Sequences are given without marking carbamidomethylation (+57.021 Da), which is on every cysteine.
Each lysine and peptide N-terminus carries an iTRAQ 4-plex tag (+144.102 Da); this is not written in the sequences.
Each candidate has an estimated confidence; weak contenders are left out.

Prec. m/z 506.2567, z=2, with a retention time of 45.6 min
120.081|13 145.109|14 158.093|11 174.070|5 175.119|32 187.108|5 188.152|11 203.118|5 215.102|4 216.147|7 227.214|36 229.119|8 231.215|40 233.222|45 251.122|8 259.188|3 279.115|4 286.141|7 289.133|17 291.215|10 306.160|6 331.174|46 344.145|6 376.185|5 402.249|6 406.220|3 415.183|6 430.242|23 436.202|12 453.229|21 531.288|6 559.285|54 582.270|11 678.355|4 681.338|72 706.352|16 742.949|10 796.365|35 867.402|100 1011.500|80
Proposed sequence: ADVEFMR
Posterior probability: 0.99
Mods: only the fixed ones; Formula: C41[13C]3H70N11[15N]O13S; Explained intensity: 66%; Backbone bonds with an ion: 6 of 6; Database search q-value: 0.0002
Identified fragments:
mz,ion
1011.500,parent
681.338,y5
559.285,b4
331.174,b2
796.365,y6
175.119,y1
430.242,b3
453.229,y3
289.133,y2-NH3
706.352,b5
145.109,whole tag
120.081,F immonium
436.202,y3-NH3
158.093,y1-NH3
188.152,a1
582.270,y4
251.122,internal-FM-CO
229.119,internal-VE
216.147,b1
306.160,y2
344.145,internal-DVE
531.288,a4
402.249,a3
187.108,internal-DV-CO
376.185,internal-VEF
215.102,internal-DV
678.355,a5
279.115,internal-FM

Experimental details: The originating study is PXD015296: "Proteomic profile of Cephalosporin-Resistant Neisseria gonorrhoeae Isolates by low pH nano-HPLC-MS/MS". Organism: Neisseria gonorrhoeae. Recorded for this sample: material: cells; medium: GC agar; time: 20 h growth; extract: whole-cell lysate, tryptic peptides; itraq channels: reference strain ATCC 49226 (114) and three cephalosporin-resistant clinical isolates (115, 116, 117). Proteolysis: trypsin. The instrument in this experiment was Q Exactive.